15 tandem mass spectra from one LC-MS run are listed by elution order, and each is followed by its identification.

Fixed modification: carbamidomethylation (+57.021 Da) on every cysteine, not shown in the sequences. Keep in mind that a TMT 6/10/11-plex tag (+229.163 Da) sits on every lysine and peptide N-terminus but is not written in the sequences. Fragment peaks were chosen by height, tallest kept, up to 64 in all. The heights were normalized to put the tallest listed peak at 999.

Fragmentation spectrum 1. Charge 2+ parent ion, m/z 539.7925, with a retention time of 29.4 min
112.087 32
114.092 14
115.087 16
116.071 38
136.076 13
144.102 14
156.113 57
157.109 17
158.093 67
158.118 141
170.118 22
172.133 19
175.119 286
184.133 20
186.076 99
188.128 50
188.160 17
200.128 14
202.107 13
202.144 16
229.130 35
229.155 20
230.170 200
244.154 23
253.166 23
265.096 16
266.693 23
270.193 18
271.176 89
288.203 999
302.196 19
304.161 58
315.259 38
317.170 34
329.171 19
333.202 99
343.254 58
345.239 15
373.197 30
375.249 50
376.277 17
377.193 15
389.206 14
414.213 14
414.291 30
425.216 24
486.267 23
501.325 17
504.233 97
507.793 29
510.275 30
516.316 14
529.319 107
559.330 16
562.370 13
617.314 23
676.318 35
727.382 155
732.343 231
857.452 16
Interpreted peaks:
175.119	y1 +R
288.203	y2 +L
343.254	b1 +L
414.291	b2 +A
529.319	b3 +D
157.109	y1-H2O
158.093	y1-NH3
270.193	y2-H2O
271.176	y2-NH3
486.267	y4-CH4SO
727.382	b5-CH4SO
315.259	a1
501.325	a3
507.793	p-CH4SO++
112.087	Imm-R-NH3
230.170	tag ion
Proposed peptide: LADM[Oxidation]DLR - probable
PTMs: oxidation on M4
Bond coverage: 5 of 6
Species: Mus musculus
Order taken from the database: M4-D5

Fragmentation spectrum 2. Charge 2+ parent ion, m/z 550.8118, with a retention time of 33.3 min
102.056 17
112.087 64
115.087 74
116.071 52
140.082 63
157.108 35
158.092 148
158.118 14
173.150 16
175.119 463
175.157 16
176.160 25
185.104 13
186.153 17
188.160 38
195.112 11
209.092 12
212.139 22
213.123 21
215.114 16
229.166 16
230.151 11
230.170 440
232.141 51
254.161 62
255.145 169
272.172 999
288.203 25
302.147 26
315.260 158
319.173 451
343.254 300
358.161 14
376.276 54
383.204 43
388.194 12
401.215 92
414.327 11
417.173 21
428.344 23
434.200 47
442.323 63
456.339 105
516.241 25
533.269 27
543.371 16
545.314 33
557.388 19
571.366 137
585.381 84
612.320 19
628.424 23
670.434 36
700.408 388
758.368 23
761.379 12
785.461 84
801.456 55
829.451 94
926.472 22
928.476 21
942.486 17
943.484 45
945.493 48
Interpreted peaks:
175.119	y1 +R
272.172	y2 +P
401.215	y3 +E
516.241	y4 +D
758.368	y6 +LE
343.254	b1 +L
456.339	b2 +L
585.381	b3 +E
700.408	b4 +D
829.451	b5 +E
157.108	y1-H2O
158.092	y1-NH3
254.161	y2-H2O
255.145	y2-NH3
383.204	y3-H2O
315.260	a1
428.344	a2
557.388	a3
801.456	a5
358.161	internal LED
102.056	Imm-E
112.087	Imm-R-NH3
230.170	tag ion
Proposed peptide: LLEDEPR - confident
PTMs: only the fixed ones
Bond coverage: 6 of 6
Order taken from the database: none

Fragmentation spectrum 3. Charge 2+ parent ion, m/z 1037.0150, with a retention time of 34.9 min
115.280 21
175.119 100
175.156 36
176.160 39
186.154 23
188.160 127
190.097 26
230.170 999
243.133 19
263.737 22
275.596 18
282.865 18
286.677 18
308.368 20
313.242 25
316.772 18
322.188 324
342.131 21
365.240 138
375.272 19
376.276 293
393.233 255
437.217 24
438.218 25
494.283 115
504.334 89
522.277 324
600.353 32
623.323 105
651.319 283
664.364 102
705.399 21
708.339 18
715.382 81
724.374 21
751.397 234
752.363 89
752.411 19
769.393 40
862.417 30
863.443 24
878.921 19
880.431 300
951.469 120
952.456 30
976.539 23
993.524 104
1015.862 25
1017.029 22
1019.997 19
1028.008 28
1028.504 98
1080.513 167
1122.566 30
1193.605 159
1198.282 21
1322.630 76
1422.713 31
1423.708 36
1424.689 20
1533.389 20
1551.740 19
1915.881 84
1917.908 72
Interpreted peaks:
376.276	y1 +K
504.334	y2 +Q
664.364	y3 +C
751.397	y4 +S
993.524	y6 +LE
1122.566	y7 +E
1422.713	y10 +TQA
1551.740	y11 +E
393.233	b1 +Y
522.277	b2 +E
651.319	b3 +E
752.363	b4 +T
880.431	b5 +Q
951.469	b6 +A
1080.513	b7 +E
1322.630	b9 +LE
862.417	b5-H2O
365.240	a1
494.283	a2
623.323	a3
724.374	a4
1028.008	p-H2O++
1028.504	p-NH3++
243.133	internal EL
230.170	tag ion
1423.708	y10 isotope
Proposed peptide: YEETQAELESCQK - confident
PTMs: only the fixed ones
Bond coverage: 11 of 12
Species: Mus musculus
Order taken from the database: L8-E9

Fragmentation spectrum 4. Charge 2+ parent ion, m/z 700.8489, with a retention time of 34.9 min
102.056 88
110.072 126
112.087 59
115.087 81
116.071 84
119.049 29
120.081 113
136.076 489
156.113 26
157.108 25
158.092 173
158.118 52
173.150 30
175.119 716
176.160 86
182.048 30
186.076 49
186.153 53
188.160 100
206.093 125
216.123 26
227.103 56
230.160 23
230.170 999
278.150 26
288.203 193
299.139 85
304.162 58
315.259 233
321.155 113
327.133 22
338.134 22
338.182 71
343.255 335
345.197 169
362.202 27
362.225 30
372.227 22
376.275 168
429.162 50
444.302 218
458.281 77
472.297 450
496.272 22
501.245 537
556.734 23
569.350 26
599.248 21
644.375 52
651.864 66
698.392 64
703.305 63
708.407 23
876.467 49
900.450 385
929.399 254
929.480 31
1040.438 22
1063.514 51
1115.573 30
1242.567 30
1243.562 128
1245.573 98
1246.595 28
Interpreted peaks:
175.119	y1 +R
338.182	y2 +Y
501.245	y3 +Y
703.305	y5 +SD
929.399	y7 +PE
343.255	b1 +L
472.297	b2 +E
569.350	b3 +P
698.392	b4 +E
900.450	b6 +SD
1063.514	b7 +Y
157.108	y1-H2O
158.092	y1-NH3
321.155	y2-NH3
599.248	y4-NH3
1040.438	y8-H2O
315.259	a1
444.302	a2
227.103	internal EP
299.139	internal YY-CO
327.133	internal YY
429.162	internal PESD
102.056	Imm-E
112.087	Imm-R-NH3
136.076	Imm-Y
230.170	tag ion
Proposed peptide: LEPESDYYR - confident
PTMs: only the fixed ones
Bond coverage: 7 of 8
Species: Mus musculus
Order taken from the database: S5-D6

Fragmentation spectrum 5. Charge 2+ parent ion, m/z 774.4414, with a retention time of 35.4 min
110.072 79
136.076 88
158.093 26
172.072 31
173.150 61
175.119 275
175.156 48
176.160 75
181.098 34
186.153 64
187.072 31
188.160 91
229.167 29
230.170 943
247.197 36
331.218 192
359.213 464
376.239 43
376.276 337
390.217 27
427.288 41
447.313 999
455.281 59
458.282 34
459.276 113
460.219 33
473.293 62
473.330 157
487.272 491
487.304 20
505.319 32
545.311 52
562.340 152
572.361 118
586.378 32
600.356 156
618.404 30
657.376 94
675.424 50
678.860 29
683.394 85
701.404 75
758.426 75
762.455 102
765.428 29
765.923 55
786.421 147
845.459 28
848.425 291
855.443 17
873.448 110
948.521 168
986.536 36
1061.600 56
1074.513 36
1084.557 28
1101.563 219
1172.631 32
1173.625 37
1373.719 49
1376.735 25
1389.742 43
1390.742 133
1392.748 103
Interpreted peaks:
376.276	y1 +K
447.313	y2 +A
562.340	y3 +D
675.424	y4 +I
762.455	y5 +S
948.521	y7 +GE
1061.600	y8 +L
359.213	b1 +E
487.272	b2 +Q
600.356	b3 +L
657.376	b4 +G
786.421	b5 +E
873.448	b6 +S
986.536	b7 +I
1101.563	b8 +D
545.311	y3-NH3
1172.631	y9-NH3
855.443	b6-H2O
331.218	a1
459.276	a2
572.361	a3
758.426	a5
845.459	a6
765.428	p-H2O++
765.923	p-NH3++
187.072	internal GE
230.170	tag ion
1173.625	y9-NH3 isotope
Proposed peptide: EQLGESIDAK - confident
PTMs: only the fixed ones
Bond coverage: 9 of 9
Species: Mus musculus
Order taken from the database: none

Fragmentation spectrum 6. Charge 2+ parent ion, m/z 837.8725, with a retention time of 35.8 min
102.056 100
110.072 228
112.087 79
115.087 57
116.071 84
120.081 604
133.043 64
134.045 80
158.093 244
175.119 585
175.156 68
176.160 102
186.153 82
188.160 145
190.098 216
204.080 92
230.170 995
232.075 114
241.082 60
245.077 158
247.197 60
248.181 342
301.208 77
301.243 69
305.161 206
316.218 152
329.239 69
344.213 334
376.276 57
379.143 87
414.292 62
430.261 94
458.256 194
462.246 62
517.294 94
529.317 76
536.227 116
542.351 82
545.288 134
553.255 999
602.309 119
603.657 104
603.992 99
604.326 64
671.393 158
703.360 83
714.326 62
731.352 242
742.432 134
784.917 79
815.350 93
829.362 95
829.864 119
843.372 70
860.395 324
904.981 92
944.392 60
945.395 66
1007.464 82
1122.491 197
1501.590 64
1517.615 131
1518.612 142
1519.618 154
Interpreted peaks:
175.119	y1 +R
553.255	y4 +CAF
815.350	y6 +FD
944.392	y7 +E
344.213	b1 +N
458.256	b2 +N
545.288	b3 +S
602.309	b4 +G
731.352	b5 +E
860.395	b6 +E
1007.464	b7 +F
1122.491	b8 +D
158.093	y1-NH3
305.161	y2-NH3
536.227	y4-NH3
714.326	b5-NH3
843.372	b6-NH3
316.218	a1
430.261	a2
517.294	a3
703.360	a5
829.362	p-NH3++
204.080	internal CA-CO
232.075	internal CA
379.143	internal CAF
102.056	Imm-E
112.087	Imm-R-NH3
120.081	Imm-F
133.043	Imm-C(cam)
230.170	tag ion
829.864	p-NH3++ isotope
945.395	y7 isotope
Proposed peptide: NNSGEEFDCAFR - confident
PTMs: only the fixed ones
Bond coverage: 9 of 11
Species: Mus musculus
Order taken from the database: C9-F11

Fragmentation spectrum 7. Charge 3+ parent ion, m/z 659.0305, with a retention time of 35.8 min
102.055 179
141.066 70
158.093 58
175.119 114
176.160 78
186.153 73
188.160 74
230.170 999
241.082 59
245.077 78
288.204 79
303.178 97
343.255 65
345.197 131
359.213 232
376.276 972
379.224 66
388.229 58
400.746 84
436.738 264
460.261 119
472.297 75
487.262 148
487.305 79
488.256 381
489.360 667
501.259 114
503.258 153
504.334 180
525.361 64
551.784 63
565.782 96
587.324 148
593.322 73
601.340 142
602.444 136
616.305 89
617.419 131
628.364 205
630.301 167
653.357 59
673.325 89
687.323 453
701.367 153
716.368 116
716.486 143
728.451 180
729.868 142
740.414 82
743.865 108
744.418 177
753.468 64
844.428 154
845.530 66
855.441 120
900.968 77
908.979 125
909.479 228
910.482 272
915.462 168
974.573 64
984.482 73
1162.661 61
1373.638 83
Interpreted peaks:
376.276	y1 +K
489.360	y2 +I
602.444	y3 +I
716.486	y4 +N
845.530	y5 +E
974.573	y6 +E
744.418	y10++
359.213	b1 +E
488.256	b2 +E
601.340	b3 +I
379.224	b4++ +R
436.738	b5++ +D
501.259	b6++ +E
565.782	b7++ +E
630.301	b8++ +E
1373.638	b9 +N
687.323	b9++
743.865	b10++ +I
740.414	b4-NH3
855.441	b5-NH3
984.482	b6-NH3
460.261	a2
653.357	p-NH3+++
245.077	internal DE
102.055	Imm-E
230.170	tag ion
Proposed peptide: EEIRDEEENIIK - confident
PTMs: only the fixed ones
Bond coverage: 11 of 11
Species: Mus musculus
Order taken from the database: none

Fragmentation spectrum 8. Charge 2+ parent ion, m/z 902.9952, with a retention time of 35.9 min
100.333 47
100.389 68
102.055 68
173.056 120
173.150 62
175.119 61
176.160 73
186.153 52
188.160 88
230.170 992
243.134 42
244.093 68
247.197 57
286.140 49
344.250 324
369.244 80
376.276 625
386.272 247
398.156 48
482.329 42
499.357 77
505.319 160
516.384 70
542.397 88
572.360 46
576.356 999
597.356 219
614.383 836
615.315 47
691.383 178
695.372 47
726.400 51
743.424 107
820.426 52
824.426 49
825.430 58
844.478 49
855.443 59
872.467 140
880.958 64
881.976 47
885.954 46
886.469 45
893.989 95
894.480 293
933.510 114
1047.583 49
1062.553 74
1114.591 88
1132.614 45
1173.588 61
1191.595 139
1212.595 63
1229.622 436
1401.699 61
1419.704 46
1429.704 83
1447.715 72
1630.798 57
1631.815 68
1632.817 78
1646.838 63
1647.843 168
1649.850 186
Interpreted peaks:
376.276	y1 +K
505.319	y2 +E
576.356	y3 +A
691.383	y4 +D
820.426	y5 +E
933.510	y6 +L
1062.553	y7 +E
1191.595	y8 +E
1419.704	y10 +LD
386.272	b1 +R
499.357	b2 +L
614.383	b3 +D
743.424	b4 +E
872.467	b5 +E
1114.591	b7 +LE
1229.622	b8 +D
615.315	b8++
1429.704	b10 +AE
1173.588	y8-H2O
1401.699	y10-H2O
482.329	b2-NH3
597.356	b3-NH3
726.400	b4-NH3
855.443	b5-NH3
1212.595	b8-NH3
844.478	a5
893.989	p-H2O++
894.480	p-NH3++
243.134	internal EL
102.055	Imm-E
230.170	tag ion
Proposed peptide: RLDEELEDAEK - probable
PTMs: only the fixed ones
Bond coverage: 10 of 10
Species: Mus musculus
Order taken from the database: none

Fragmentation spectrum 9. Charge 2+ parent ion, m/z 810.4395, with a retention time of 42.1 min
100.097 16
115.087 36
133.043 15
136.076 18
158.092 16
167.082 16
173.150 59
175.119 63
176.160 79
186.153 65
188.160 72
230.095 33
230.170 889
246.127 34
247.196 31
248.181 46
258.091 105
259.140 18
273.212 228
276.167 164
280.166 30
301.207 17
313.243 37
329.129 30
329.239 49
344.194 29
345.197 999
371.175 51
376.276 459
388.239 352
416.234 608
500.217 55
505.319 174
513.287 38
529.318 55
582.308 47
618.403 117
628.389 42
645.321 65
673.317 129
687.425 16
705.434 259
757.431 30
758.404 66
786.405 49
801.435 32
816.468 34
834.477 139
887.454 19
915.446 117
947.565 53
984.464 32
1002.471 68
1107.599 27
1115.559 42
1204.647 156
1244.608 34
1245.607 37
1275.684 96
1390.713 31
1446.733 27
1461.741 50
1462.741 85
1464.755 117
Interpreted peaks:
376.276	y1 +K
505.319	y2 +E
618.403	y3 +L
705.434	y4 +S
834.477	y5 +E
947.565	y6 +I
1107.599	y7 +C
1204.647	y8 +P
1275.684	y9 +A
345.197	b1 +D
416.234	b2 +A
513.287	b3 +P
673.317	b4 +C
786.405	b5 +I
915.446	b6 +E
1002.471	b7 +S
1115.559	b8 +L
1244.608	b9 +E
687.425	y4-H2O
816.468	y5-H2O
984.464	b7-H2O
388.239	a2
645.321	a4
758.404	a5
887.454	a6
801.435	p-H2O++
230.095	internal PC-CO
258.091	internal PC
329.129	internal APC
371.175	internal PCI
500.217	internal PCIE
133.043	Imm-C(cam)
230.170	tag ion
1245.607	b9 isotope
Proposed peptide: DAPCIESLEK - confident
PTMs: only the fixed ones
Bond coverage: 9 of 9
Species: Mus musculus
Order taken from the database: none

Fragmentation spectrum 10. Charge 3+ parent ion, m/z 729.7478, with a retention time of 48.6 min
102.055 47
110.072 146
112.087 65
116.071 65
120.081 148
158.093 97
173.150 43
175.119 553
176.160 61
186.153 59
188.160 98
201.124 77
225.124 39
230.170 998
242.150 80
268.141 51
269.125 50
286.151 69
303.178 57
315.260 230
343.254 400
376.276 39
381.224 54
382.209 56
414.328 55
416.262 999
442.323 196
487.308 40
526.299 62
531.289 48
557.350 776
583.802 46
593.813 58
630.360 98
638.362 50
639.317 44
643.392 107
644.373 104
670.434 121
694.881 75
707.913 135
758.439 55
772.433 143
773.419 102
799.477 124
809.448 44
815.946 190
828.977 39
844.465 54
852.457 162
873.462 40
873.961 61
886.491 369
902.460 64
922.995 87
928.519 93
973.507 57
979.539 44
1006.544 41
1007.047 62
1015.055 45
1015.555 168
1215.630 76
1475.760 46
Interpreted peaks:
175.119	y1 +R
303.178	y2 +Q
416.262	y3 +L
531.289	y4 +D
644.373	y5 +L
773.419	y6 +E
902.460	y7 +E
630.360	y8++ +K
694.881	y9++ +E
815.946	y11++ +IE
873.462	y12++ +D
922.995	y13++ +V
343.254	b1 +L
442.323	b2 +V
557.350	b3 +D
670.434	b4 +I
799.477	b5 +E
928.519	b6 +E
643.392	b7++ +K
707.913	b8++ +E
772.433	b9++ +E
828.977	b10++ +L
886.491	b11++ +D
158.093	y1-NH3
286.151	y2-NH3
315.260	a1
414.328	a2
242.150	internal LQ
487.308	internal EK
102.055	Imm-E
112.087	Imm-R-NH3
230.170	tag ion
873.961	y12++ isotope
Proposed peptide: LVDIEEKEELDLQR - confident
PTMs: only the fixed ones
Bond coverage: 13 of 13
Species: Mus musculus
Order taken from the database: none

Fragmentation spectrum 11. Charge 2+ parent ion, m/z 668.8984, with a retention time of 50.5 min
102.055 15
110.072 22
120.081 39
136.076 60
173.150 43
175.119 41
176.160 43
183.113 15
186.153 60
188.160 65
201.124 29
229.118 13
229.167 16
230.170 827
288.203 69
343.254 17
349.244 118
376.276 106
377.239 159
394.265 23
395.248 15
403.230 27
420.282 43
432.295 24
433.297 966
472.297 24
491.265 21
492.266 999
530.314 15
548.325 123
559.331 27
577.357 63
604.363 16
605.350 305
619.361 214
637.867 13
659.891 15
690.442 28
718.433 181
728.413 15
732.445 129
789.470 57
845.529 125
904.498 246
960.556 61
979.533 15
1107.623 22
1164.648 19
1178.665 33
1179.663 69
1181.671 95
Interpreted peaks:
376.276	y1 +K
433.297	y2 +G
548.325	y3 +D
619.361	y4 +A
732.445	y5 +I
845.529	y6 +I
960.556	y7 +D
377.239	b1 +F
492.266	b2 +D
605.350	b3 +I
718.433	b4 +I
789.470	b5 +A
904.498	b6 +D
530.314	y3-H2O
349.244	a1
577.357	a3
690.442	a4
659.891	p-H2O++
201.124	internal DI-CO
229.118	internal DI
120.081	Imm-F
230.170	tag ion
Proposed peptide: FDIIADGK - confident
PTMs: only the fixed ones
Bond coverage: 7 of 7
Species: Mus musculus
Order taken from the database: none

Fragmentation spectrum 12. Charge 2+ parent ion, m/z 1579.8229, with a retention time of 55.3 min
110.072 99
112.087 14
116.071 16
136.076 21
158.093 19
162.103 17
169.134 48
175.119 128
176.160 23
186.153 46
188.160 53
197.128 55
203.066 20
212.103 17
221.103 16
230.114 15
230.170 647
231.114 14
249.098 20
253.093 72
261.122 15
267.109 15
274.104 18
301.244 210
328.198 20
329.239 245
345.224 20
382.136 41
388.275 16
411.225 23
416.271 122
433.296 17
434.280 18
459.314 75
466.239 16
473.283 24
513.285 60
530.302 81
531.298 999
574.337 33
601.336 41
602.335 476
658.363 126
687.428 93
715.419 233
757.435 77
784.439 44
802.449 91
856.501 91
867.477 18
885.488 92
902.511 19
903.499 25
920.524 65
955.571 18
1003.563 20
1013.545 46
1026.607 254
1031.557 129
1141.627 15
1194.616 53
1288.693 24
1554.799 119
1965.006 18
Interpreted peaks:
175.119	y1 +R
345.224	y3 +GL
473.283	y5 +GA
530.302	y6 +G
601.336	y7 +A
658.363	y8 +G
757.435	y9 +V
856.501	y10 +V
955.571	y11 +V
1026.607	y12 +A
1141.627	y13 +D
1288.693	y14 +F
1554.799	y16 +HE
1965.006	y20
329.239	b1 +V
416.271	b2 +S
531.298	b3 +D
602.335	b4 +A
715.419	b5 +I
802.449	b6 +S
903.499	b7 +T
1031.557	b8 +Q
1194.616	b9 +Y
158.093	y1-NH3
328.198	y3-NH3
513.285	b3-H2O
784.439	b6-H2O
885.488	b7-H2O
1013.545	b8-H2O
301.244	a1
388.275	a2
574.337	a4
687.428	a5
1003.563	a8
169.134	internal PV-CO
197.128	internal PV
203.066	internal SD
212.103	internal TQ-H2O
230.114	internal TQ
249.098	internal HE-H2O
253.093	internal DH
261.122	internal YP
267.109	internal HE
274.104	internal SDA
382.136	internal DHE
411.225	internal PVVD
110.072	Imm-H
112.087	Imm-R-NH3
136.076	Imm-Y
230.170	tag ion
Proposed peptide: VSDAISTQYPVVDHEFDAVVVGAGGAGLR - confident
PTMs: only the fixed ones
Bond coverage: 22 of 28
Species: Mus musculus
Order taken from the database: P10-D13, H14-E15, G25-A26, G27-L28

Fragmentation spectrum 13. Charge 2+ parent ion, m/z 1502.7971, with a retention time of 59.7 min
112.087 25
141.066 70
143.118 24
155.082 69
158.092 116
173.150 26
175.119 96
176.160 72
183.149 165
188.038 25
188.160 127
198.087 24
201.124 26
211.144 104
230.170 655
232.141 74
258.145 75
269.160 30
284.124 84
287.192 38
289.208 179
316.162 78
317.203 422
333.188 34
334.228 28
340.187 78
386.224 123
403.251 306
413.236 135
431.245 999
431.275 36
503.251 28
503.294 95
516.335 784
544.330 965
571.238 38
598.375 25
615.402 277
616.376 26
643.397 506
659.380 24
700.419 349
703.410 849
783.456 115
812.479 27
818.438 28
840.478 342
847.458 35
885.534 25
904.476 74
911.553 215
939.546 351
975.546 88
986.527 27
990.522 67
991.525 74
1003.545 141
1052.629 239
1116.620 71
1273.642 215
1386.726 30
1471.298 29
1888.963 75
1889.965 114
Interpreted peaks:
175.119	y1 +R
232.141	y2 +G
333.188	y3 +T
503.294	y5 +GL
616.376	y6 +L
703.410	y7 +S
818.438	y8 +D
990.522	y10 +TA
1273.642	y13 +PGE
1386.726	y14 +L
1888.963	y18
317.203	b1 +S
431.245	b2 +N
544.330	b3 +L
643.397	b4 +V
700.419	b5 +G
847.458	b6 +M[Oxidation]
904.476	b7 +G
1003.545	b8 +V
1116.620	b9 +I
158.092	y1-NH3
316.162	y3-NH3
413.236	b2-H2O
783.456	b6-CH4SO
840.478	b7-CH4SO
939.546	b8-CH4SO
986.527	b8-NH3
1052.629	b9-CH4SO
289.208	a1
403.251	a2
516.335	a3
615.402	a4
975.546	a8
155.082	internal PG
183.149	internal IP-CO
201.124	internal SL
211.144	internal IP
258.145	internal SLG
284.124	internal PGE
340.187	internal PLE
503.251	internal PLEY
571.238	internal PGETAD
112.087	Imm-R-NH3
230.170	tag ion
991.525	y10 isotope
1889.965	y18 isotope
Proposed peptide: SNLVGM[Oxidation]GVIPLEYLPGETADSLGLTGR - confident
PTMs: oxidation on M6
Bond coverage: 19 of 26
Species: Mus musculus
Order taken from the database: P10-Y13, P15-E17, T18-A19, G23-L24

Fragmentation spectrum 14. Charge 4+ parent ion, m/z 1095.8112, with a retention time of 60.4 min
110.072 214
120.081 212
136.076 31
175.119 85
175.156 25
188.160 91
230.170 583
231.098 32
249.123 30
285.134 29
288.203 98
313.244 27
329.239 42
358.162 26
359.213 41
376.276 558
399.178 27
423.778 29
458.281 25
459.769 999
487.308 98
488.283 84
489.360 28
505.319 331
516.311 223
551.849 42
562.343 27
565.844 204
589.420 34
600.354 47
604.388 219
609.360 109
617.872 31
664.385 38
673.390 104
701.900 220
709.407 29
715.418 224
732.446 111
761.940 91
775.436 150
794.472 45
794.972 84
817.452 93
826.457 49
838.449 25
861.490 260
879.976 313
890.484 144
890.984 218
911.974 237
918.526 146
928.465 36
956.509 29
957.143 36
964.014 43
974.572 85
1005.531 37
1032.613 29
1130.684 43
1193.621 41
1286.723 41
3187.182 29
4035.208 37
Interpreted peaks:
376.276	y1 +K
505.319	y2 +E
604.388	y3 +V
732.446	y4 +Q
861.490	y5 +E
974.572	y6 +I
918.526	b4
459.769	b4++
516.311	b5++ +L
1130.684	b6 +V
565.844	b6++
609.360	b7++ +S
673.390	b8++ +Q
701.900	b9++ +G
775.436	b10++ +F
890.484	b12++ +TE
964.014	b13++ +F
928.465	b20+++
487.308	y2-H2O
715.418	y4-NH3
600.354	b7-H2O++
664.385	b8-H2O++
817.452	b11-NH3++
1005.531	b14-H2O++
231.098	internal TE
249.123	internal FT
285.134	internal FH
358.162	internal EDL
399.178	internal FHN
110.072	Imm-H
120.081	Imm-F
230.170	tag ion
890.984	b12++ isotope
Proposed peptide: SKEDLVSQGFTEFTIEDFHNTFM[Oxidation]DLIEQVEK - confident
PTMs: oxidation on M23
Bond coverage: 16 of 30
Species: Mus musculus
Order taken from the database: S1-D4, T11-E12, T14-N20, T21-L25

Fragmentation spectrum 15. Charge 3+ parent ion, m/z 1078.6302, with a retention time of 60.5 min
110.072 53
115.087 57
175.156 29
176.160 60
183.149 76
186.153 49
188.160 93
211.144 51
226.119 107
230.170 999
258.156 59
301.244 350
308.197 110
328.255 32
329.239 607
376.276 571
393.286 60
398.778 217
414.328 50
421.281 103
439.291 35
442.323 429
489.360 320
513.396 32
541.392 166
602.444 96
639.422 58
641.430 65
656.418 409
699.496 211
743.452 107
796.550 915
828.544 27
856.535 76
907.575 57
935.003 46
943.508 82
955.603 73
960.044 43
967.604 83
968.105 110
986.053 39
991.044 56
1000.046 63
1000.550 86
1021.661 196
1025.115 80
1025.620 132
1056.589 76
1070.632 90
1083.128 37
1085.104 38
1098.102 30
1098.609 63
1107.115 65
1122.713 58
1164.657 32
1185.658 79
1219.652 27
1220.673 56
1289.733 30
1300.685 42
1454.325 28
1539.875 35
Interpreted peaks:
376.276	y1 +K
489.360	y2 +L
602.444	y3 +L
699.496	y4 +P
796.550	y5 +P
398.778	y5++
1021.661	y7 +PQ
1122.713	y8 +T
967.604	y15++
1025.115	y16++ +D
1289.733	y21++
329.239	b1 +V
442.323	b2 +L
541.392	b3 +V
656.418	b4 +D
743.452	b5 +S
856.535	b6 +L
955.603	b7 +V
1070.632	b8 +D
1185.658	b9 +D
1300.685	b10 +D
943.508	b15++
1000.046	b16++ +L
1056.589	b17++ +L
1107.115	b18++ +T
907.575	y6-NH3
935.003	b15-NH3++
991.044	b16-H2O++
1098.102	b18-H2O++
1098.609	b18-NH3++
301.244	a1
414.328	a2
513.396	a3
828.544	a6
183.149	internal PL-CO
211.144	internal PL
226.119	internal PQ
258.156	internal RT
308.197	internal PPL
421.281	internal PPLL
230.170	tag ion
968.105	y15++ isotope
1000.550	b16++ isotope
1025.620	y16++ isotope
Proposed peptide: VLVDSLVDDDRTLQSLLTPQPPLLK - confident
PTMs: only the fixed ones
Bond coverage: 19 of 24
Species: Mus musculus
Order taken from the database: R11-S15, P19-Q20

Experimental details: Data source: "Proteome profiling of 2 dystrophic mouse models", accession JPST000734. The specimen is from Mus musculus. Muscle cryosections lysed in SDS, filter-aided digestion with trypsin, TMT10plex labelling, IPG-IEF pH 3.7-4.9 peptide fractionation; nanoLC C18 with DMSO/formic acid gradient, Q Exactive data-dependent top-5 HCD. Sample details: strain: C57BL/6 background; material: tibialis anterior muscle; health: mixed: healthy and Duchenne muscular dystrophy models; time: 80 weeks of age; multiplexed genotypes: wild type, mdx, mdx52 (3 mice each); fraction: IEF fraction 25. Peptides were produced with trypsin as the protease. Precursors were fragmented using HCD; instrument: Q Exactive.